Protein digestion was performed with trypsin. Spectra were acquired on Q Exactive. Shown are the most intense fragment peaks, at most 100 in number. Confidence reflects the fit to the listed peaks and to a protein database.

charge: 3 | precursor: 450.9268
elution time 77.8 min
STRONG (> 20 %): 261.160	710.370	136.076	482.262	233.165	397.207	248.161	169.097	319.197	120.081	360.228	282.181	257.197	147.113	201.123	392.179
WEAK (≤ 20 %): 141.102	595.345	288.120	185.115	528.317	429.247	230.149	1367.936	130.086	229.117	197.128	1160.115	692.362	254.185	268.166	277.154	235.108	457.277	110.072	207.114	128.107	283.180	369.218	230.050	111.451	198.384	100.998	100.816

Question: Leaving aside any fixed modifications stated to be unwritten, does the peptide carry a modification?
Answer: No reportable modification.

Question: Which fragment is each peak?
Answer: 120.081 immonium F, 130.086 y1-NH3, 136.076 immonium Y, 141.102 internal PA-CO, 147.113 y1, 169.097 internal PA, 197.128 internal VP, 201.123 internal ID-CO, 207.114 internal YA-CO, 229.117 internal ID, 230.149 y2-H2O, 233.165 a2, 235.108 internal YA, 248.161 y2, 261.160 b2, 268.166 internal VPA, 277.154 internal LY, 282.181 internal PAI, 319.197 y3, 360.228 b3, 392.179 internal DLY, 397.207 internal PAID, 457.277 b4, 482.262 y4, 528.317 b5, 595.345 y5, 692.362 y6-H2O, 710.370 y6

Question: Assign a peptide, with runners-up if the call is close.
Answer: IFVPAIDLYATK [confident]

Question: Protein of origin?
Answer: Cytosol aminopeptidase (S-Lap1, Q9VSM6), residues 198 to 209.

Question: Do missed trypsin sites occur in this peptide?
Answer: The peptide contains none.

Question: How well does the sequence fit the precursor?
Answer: From the calculated m/z, 450.9271, an error of -0.7 ppm follows.